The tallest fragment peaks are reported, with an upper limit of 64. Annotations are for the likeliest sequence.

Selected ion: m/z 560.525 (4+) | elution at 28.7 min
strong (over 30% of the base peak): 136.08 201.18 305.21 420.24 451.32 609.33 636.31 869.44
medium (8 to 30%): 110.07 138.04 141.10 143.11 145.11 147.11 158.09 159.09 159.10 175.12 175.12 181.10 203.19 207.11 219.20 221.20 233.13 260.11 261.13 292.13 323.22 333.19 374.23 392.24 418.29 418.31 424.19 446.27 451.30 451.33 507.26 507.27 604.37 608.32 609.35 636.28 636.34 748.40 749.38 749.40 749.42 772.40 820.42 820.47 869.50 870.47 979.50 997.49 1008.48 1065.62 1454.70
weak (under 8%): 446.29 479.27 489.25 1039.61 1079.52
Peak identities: 333.19 [y3], 446.27 [y4], 609.33 [y5], 772.40 [y6], 869.44 [y7], 420.24 [b1], 507.27 [b2], 636.31 [b3], 749.40 [b4], 1079.52 [b8], 158.09 [y1-NH3], 979.50 [y8-H2O], 392.24 [a1], 479.27 [a2], 608.32 [a3], 292.13 [internal GAY], 424.19 [internal PYY], 136.08 [imm Y], 305.21 [whole tag]
ID: [iTRAQ8plex]-DSEIAMGAYQPYYLSAR
Confidence in the match: almost certain, 99%

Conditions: Sample: Arachis hypogaea. Conditions of this sample: run type: fraction series; material: shell; extract: high-pH reversed-phase peptide fraction; itraq channels: mixed treatment conditions. The protease here was trypsin. Measurements were performed with TripleTOF 5600 as the instrument.